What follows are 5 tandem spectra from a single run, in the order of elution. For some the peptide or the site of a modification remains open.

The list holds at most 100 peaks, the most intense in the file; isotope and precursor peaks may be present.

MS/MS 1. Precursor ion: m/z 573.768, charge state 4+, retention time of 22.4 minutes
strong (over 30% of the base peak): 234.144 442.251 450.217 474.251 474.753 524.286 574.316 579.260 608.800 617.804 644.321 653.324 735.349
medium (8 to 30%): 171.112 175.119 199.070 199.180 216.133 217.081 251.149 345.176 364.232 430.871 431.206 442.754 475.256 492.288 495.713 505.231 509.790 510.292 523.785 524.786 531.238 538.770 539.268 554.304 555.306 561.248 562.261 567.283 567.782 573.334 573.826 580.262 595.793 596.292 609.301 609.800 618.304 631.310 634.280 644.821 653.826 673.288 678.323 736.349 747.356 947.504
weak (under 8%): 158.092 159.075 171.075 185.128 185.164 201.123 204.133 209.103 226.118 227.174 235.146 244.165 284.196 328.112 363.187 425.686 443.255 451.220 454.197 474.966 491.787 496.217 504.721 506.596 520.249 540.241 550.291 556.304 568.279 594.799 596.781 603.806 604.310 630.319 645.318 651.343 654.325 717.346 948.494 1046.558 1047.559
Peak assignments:
a2: 199.180
y2-H2O: 216.133
b2: 227.174
y2: 234.144
y2 isotope: 235.146
y3-H2O: 345.176
y3: 363.187
b3: 364.232
y4: 450.217
y4 isotope: 451.220
b5: 550.291
y5-H2O: 561.248
y5: 579.260
y5 isotope: 580.262
y12++: 634.280
b6: 651.343
y6: 678.323
y7: 735.349
y7 isotope: 736.349
Ranked matches:
  ILHADTLGM[Oxidation]GD[Carbamidomethyl]GTAMGVESESK	20%
  ILHADTLGM[Oxidation]GDGTAM[Carbamidomethyl]GVESESK	10%
  something else	70%

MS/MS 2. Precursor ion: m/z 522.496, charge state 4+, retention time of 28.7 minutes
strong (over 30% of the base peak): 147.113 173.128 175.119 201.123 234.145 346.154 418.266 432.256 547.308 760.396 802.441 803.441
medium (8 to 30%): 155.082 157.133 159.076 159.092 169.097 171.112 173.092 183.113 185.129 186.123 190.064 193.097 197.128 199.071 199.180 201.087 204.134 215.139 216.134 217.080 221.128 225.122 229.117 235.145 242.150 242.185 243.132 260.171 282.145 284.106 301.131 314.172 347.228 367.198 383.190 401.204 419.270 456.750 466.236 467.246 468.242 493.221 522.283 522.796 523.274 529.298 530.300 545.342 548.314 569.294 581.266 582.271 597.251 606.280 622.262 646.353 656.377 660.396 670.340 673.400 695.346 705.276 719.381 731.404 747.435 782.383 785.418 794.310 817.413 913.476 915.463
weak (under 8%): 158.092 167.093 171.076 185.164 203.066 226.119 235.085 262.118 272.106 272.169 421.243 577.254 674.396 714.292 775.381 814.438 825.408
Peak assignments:
y1: 147.113
a1: 190.064
y4-NH3++: 201.123
y2-H2O: 216.134
y2: 234.145
y2 isotope: 235.145
int. LEA: 314.172
b2: 346.154
y3: 347.228
int. SLEA: 401.204
y4: 418.266
y4 isotope: 419.270
b3: 493.221
y5-H2O: 529.298
y5-H2O isotope: 530.300
y5: 547.308
y5 isotope: 548.314
y16+++: 581.266
b10-H2O++: 597.251
b4: 622.262
y6: 660.396
b12-H2O++: 705.276
b12++: 714.292
y7: 747.435
b6: 794.310
Ranked matches:
  [Carbamidomethyl]-C[Carbamidomethyl]KFEGDKSDSESLEAISK	70%
  something else	30%

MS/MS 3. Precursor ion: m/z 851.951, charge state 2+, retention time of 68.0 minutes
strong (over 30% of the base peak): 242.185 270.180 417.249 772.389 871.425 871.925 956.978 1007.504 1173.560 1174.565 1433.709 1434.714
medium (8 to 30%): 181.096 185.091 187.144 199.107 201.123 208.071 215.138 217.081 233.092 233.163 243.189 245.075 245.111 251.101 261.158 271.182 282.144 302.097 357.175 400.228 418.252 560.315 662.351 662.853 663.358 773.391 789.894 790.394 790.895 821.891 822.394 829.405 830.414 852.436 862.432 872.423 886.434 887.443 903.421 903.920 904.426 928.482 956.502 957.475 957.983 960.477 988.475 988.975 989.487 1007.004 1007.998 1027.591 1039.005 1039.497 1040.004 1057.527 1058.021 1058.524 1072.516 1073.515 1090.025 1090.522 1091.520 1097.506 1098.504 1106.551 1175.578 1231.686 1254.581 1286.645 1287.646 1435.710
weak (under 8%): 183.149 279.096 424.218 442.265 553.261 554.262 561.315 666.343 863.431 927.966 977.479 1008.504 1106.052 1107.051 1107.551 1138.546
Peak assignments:
a2: 242.185
a2 isotope: 243.189
b2: 270.180
b2 isotope: 271.182
b3: 417.249
b3 isotope: 418.252
y5: 560.315
y5 isotope: 561.315
y7: 772.389
y7 isotope: 773.391
y8: 886.434
y8 isotope: 887.443
y9: 1072.516
y9 isotope: 1073.515
y10: 1173.560
y10 isotope: 1174.565
y10 2nd isotope: 1175.578
y11: 1286.645
y11 isotope: 1287.646
y12: 1433.709
y12 isotope: 1434.714
y12 2nd isotope: 1435.710
Ranked matches:
  [Carbamidomethyl]-LVFITWNPDTANVR	65%
  something else	35%

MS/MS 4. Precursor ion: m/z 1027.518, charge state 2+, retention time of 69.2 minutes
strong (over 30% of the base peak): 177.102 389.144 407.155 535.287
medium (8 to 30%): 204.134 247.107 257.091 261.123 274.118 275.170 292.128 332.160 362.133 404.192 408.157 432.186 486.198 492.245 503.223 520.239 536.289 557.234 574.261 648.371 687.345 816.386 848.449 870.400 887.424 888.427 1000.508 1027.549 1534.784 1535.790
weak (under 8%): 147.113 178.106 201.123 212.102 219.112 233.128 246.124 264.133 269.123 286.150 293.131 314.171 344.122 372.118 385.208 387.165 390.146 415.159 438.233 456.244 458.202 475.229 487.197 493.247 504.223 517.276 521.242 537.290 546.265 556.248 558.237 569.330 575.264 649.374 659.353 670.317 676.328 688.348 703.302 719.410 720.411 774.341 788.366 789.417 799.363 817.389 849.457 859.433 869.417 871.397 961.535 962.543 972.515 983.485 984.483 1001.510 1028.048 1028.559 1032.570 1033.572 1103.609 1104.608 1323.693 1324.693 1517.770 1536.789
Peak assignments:
y1: 147.113
a1: 177.102
a1 isotope: 178.106
y2: 204.134
int. PN: 212.102
int. PY-CO: 233.128
int. PY: 261.123
a2: 264.133
int. PNG: 269.123
b2-H2O: 274.118
y3: 275.170
b2: 292.128
b2 isotope: 293.131
int. AIE: 314.171
int. PYA: 332.160
int. AAIE: 385.208
b3-H2O: 389.144
b3-H2O isotope: 390.146
b3: 407.155
b3 isotope: 408.157
int. PNGY: 432.186
y4: 438.233
a4: 492.245
a4 isotope: 493.247
int. PNGYA: 503.223
int. PNGYA isotope: 504.223
b4: 520.239
b4 isotope: 521.242
y5: 535.287
y5 isotope: 536.289
y5 2nd isotope: 537.290
int. PNGYAA: 574.261
int. PNGYAA isotope: 575.264
y6: 648.371
y6 isotope: 649.374
y7: 719.410
y7 isotope: 720.411
y8: 848.449
y8 isotope: 849.457
y9: 961.535
y9 isotope: 962.543
y10: 1032.570
y10 isotope: 1033.572
y11: 1103.609
y11 isotope: 1104.608
y13: 1323.693
y13 isotope: 1324.693
y15-NH3: 1517.770
y15: 1534.784
y15 isotope: 1535.790
y15 2nd isotope: 1536.789
Ranked matches:
  [Carbamidomethyl]-FSDIPNGYAAIEAIPYAGK	75%
  something else	25%

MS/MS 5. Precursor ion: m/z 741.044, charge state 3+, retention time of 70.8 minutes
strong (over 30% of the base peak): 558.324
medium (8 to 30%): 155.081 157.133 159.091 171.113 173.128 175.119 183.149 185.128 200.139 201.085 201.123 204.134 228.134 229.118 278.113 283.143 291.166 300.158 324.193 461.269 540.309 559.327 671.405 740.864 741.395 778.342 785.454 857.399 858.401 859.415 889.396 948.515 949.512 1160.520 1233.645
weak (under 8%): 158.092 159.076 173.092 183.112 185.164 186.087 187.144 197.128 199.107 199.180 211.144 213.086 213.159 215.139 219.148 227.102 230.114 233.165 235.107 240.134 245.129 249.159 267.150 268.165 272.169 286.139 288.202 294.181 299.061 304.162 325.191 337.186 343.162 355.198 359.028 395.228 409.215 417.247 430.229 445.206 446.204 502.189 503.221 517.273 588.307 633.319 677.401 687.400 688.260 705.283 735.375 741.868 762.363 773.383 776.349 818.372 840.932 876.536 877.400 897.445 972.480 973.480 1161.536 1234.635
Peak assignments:
a2: 157.133
b2: 185.128
y2: 204.134
int. AVG: 228.134
int. IPG: 268.165
int. GDL: 286.139
y3: 291.166
int. AVGD: 343.162
int. PGLS: 355.198
int. PYNA: 446.204
y5: 461.269
y6-H2O: 540.309
y6: 558.324
y6 isotope: 559.327
y7: 671.405
y8: 785.454
b8: 818.372
y16++: 840.932
b9: 889.396
y9: 948.515
y9 isotope: 949.512
b12: 1160.520
y12: 1233.645
Ranked matches:
  IASN[Deamidated]GPYNAVGDLYNIPGLSGK	90%
Intensity explained: 38%
Order taken from the database: I1-A2, S3-P6, Y7-N8, G11-D12, G18-L19, G21-K22

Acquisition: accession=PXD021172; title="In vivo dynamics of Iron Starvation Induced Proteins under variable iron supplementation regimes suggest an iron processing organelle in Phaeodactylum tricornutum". Origin (species): Phaeodactylum tricornutum. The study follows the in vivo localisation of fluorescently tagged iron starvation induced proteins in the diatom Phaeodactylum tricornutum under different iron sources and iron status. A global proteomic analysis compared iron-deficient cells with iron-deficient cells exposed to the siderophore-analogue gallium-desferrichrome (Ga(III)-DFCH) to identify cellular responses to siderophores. Experimental condition: material: cells. Protease: trypsin. Instrument of acquisition: Q Exactive Plus.